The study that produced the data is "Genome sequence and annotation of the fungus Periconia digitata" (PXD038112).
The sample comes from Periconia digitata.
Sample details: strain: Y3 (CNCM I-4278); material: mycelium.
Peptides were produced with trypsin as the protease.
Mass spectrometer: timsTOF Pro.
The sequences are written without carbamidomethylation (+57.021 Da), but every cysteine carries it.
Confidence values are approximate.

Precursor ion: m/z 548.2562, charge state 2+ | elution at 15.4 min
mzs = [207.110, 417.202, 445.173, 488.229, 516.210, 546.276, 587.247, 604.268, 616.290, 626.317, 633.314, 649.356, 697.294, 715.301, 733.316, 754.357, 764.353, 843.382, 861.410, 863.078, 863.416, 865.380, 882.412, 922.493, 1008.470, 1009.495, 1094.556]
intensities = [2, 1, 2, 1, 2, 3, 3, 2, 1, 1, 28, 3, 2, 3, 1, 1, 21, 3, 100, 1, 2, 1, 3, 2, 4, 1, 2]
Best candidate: SFPMSEAAQK (0.80)
Observed mass: 1094.498 Da
Labelled peaks: 633.314 y_6+, 764.353 y_7+, 861.410 y_8+, 1008.470 y_9+, 616.290 y_6-NH3+, 207.110 a_2+, 445.173 internal PMSE, 516.210 internal PMSEA, 587.247 internal PMSEAA